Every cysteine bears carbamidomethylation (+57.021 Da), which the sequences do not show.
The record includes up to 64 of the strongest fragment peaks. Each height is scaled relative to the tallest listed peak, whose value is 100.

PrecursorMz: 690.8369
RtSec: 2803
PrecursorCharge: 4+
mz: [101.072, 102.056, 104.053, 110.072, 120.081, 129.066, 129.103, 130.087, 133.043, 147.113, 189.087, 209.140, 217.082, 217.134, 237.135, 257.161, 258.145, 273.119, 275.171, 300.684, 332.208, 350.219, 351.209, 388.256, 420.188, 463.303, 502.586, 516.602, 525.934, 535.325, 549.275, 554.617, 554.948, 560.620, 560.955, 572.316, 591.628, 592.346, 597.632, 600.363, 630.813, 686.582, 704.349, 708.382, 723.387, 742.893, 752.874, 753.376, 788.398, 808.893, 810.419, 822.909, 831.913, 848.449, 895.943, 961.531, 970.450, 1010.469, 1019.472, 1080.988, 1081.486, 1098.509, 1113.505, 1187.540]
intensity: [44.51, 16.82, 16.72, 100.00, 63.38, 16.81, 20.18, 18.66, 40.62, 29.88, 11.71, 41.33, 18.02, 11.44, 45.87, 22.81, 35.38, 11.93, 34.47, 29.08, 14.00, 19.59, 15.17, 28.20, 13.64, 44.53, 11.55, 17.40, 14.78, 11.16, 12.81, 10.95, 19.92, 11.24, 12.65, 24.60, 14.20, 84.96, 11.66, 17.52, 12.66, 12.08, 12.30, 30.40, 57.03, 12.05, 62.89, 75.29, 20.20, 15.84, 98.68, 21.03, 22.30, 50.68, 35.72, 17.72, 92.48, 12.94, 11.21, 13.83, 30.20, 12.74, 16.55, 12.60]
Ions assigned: 101.072: immonium Q, 102.056: immonium E, 104.053: immonium M, 110.072: immonium H, 120.081: immonium F, 129.103: y1-H2O, 130.087: y1-NH3, 133.043: immonium C(cam), 147.113: y1, 209.140: a2, 237.135: b2, 257.161: y2-H2O, 258.145: y2-NH3, 275.171: y2, 300.684: b5^2, 332.208: b3-H2O, 350.219: b3, 351.209: b6^2, 388.256: y3, 463.303: b4, 525.934: b13^3, 535.325: y4, 554.948: b14^3, 592.346: y5, 597.632: b15^3, 600.363: b5, 686.582: precursor-NH3^4, 708.382: b12^2, 723.387: y6, 788.398: b13^2, 810.419: y7, 822.909: b14-H2O^2, 831.913: b14^2, 895.943: b15^2, 970.450: y8, 1010.469: b17-H2O^2, 1019.472: b17^2, 1080.988: y18^2, 1081.486: y9-NH3, 1098.509: y9, 1113.505: b19^2
Assignment: HVLIHTGERPFQCSQCSMGFIQK
Match confidence: near certain
PTMs: only the fixed ones; Molecular formula: C119H186N36O34S3; Calculated monoisotopic mass: 2759.3094 Da; Protein match: Zinc finger protein 281 (ZNF281, Q9Y2X9); Species: Homo sapiens; Residues whose order the peaks leave open: H1-V2, G7-Q12

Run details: The sample is from Homo sapiens. Conditions of this sample: strain: U2OS; material: cells; method: Q Exactive HF. The peptides come from proteins digested with trypsin. Peptide fragmentation: HCD.